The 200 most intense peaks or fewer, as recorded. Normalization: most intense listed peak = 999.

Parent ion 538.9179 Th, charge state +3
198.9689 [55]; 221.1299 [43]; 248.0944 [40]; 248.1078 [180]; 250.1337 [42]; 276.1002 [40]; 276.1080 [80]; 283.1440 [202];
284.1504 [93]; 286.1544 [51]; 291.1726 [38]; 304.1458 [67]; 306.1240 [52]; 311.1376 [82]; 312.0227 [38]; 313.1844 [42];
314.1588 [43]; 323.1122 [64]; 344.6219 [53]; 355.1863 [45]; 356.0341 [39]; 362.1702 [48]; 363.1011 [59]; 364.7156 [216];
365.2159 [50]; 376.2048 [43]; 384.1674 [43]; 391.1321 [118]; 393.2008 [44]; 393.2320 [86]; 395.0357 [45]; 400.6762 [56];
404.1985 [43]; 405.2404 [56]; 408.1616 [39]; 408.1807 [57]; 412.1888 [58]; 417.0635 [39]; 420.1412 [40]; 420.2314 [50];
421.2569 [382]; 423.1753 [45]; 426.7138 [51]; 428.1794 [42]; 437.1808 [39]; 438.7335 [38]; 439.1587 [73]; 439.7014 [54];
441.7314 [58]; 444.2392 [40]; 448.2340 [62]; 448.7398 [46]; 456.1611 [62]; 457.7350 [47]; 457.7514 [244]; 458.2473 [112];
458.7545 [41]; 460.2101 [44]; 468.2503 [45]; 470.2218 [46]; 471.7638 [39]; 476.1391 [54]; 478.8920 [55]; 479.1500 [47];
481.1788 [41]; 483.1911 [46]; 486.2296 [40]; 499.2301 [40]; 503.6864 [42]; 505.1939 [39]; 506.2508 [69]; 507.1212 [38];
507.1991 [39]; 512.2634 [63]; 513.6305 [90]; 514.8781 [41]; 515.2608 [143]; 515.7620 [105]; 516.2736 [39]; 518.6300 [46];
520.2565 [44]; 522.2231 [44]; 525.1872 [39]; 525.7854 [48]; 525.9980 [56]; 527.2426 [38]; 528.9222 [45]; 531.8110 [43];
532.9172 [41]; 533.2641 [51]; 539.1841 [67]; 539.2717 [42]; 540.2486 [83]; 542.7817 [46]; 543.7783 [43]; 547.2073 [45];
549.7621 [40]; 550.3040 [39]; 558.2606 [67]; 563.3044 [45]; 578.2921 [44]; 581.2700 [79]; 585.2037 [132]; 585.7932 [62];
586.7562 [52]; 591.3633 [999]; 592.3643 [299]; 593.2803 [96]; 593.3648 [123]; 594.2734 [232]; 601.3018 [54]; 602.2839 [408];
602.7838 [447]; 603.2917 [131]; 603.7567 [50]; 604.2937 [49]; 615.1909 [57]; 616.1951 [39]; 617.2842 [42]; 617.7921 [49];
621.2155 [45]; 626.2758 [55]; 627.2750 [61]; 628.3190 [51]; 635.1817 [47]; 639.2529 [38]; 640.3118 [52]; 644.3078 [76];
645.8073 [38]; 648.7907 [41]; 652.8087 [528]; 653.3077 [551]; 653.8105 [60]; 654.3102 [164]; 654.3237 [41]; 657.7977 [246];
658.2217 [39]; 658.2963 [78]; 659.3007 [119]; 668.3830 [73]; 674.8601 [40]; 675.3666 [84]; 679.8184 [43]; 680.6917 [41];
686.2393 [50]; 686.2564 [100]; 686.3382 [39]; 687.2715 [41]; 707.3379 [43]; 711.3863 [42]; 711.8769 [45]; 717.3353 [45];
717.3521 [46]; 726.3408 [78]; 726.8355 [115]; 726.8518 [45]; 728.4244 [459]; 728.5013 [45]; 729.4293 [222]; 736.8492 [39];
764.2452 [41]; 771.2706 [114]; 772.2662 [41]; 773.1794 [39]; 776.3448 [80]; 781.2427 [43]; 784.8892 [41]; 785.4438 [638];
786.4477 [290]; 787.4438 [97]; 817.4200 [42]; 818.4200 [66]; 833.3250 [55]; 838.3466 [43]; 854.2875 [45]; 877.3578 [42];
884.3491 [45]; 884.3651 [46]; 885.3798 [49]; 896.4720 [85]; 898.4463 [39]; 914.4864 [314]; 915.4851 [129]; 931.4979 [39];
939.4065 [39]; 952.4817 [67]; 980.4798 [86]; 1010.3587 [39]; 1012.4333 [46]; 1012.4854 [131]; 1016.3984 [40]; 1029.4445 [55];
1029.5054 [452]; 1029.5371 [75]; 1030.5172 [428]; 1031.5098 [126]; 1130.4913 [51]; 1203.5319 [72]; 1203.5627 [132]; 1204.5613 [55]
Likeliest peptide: YFTC[Propionamide]DEGHGIFVR, 99%
Theoretical neutral mass: 1613.7297 Da
Precursor error: +1.4 ppm
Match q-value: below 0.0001
From protein: Dynactin subunit 1 (DCTN1, Q14203)
Location: 78-90
Residues whose order the peaks leave open: G9-I10, F11-R13
Annotated peaks:
internal TC[Propionamide]-CO 248.1078
internal TC[Propionamide] 276.1002
a2 283.1440
a2 13C 284.1504
b2 311.1376
y6^2 364.7156
y6^2 13C 365.2159
internal TC[Propionamide]D 391.1321
b3 412.1888
y3 421.2569
internal DEGH 439.1587
y8^2 457.7514
b8-H2O^2 503.6864
y9-H2O^2 506.2508
y9^2 515.2608
y9^2 13C 515.7620
p-H2O^3 532.9172
y5 591.3633
y5 13C 592.3643
y10-H2O^2 593.2803
y5 13C2 593.3648
y10^2 602.2839
y10^2 13C 602.7838
y11^2 652.8087
y11^2 13C 653.3077
y11^2 13C2 653.8105
y12-H2O^2 717.3353
y12^2 726.3408
y6 728.4244
y6 13C 729.4293
y7 785.4438
y7 13C 786.4477
y7 13C2 787.4438
y8-H2O 896.4720
y8 914.4864
y8 13C 915.4851
y9-NH3 1012.4854
y9 1029.5054
y9 13C 1030.5172
y10 1203.5627
y10 13C 1204.5613

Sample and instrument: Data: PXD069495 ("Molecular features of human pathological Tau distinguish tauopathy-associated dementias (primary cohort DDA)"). Origin (species): Homo sapiens. Recorded for this sample: material: cerebral cortex; clinical group: chronic traumatic encephalopathy; extract: sarkosyl-insoluble fraction. Digestion protease: trypsin. Data were collected on timsTOF Pro.